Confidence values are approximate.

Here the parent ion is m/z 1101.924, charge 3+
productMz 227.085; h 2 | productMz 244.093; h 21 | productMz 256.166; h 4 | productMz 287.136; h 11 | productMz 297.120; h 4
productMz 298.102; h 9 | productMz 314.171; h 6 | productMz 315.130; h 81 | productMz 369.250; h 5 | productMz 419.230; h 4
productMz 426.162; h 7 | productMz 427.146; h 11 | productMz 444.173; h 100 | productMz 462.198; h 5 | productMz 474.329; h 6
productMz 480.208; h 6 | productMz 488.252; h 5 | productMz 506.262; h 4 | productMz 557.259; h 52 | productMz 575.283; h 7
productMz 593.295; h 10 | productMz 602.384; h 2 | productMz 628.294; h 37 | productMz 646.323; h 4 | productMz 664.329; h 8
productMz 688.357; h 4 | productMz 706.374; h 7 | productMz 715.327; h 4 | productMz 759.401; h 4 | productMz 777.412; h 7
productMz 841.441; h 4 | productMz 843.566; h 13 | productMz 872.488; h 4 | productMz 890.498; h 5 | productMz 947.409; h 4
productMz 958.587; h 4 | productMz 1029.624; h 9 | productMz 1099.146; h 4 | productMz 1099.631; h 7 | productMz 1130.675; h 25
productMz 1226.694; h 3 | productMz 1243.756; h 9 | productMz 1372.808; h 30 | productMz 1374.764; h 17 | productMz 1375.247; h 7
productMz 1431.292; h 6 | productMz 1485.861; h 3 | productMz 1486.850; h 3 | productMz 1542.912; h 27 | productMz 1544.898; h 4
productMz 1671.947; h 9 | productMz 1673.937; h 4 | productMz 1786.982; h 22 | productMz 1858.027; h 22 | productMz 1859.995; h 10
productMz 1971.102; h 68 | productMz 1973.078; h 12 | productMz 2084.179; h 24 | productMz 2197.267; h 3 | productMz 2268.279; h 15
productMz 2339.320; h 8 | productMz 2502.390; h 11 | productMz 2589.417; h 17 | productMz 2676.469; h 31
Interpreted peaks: y(4) (474.33), y(5) (602.38), y(7) (843.57), y(8) (958.59), y(9) (1029.62), y(10) (1130.68), y(11) (1243.76), y(12) (1372.81), y(14) (1542.91), y(15) (1671.95), y(16) (1786.98), y(17) (1858.03), y(18) (1971.10), y(19) (2084.18), y(20) (2197.27), y(20)^2 (1099.15), y(21) (2268.28), y(22) (2339.32), y(23) (2502.39), y(24) (2589.42), y(25) (2676.47), b(2) (244.09), b(3) (315.13), b(4) (444.17), b(5) (557.26), b(6) (628.29), b(7) (715.33), b(3)-H2O (297.12), b(3)-NH3 (298.10), b(4)-H2O (426.16), b(4)-NH3 (427.15), b(9)-H2O (947.41), a(3) (287.14), int(AAL) (256.17), int(AEL) (314.17), int(AALI) (369.25), int(YAAL) (419.23)
Peptide: [+42.0106]-SNAELASSYAALILADEGIEITADKLQTLIK, almost certain, 99%
Cleavages seen: 24 of 30; Source protein: Large ribosomal subunit protein P1 (BJF96_g2626, A0A2J8FS10); Location: 2-32; Protein's organism: Verticillium dahliae; Precursor neutral mass: 3302.750 Da; Residues the ladder does not order: S1-N2, G18-I19, K25-L26, T28-K31

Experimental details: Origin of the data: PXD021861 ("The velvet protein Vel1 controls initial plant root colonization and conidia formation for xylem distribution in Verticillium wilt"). Material from Verticillium dahliae JR2 was analysed. The sample was digested using trypsin. Spectra were acquired on Q Exactive HF. The software merged each recognised isotope cluster into one peak at charge 1.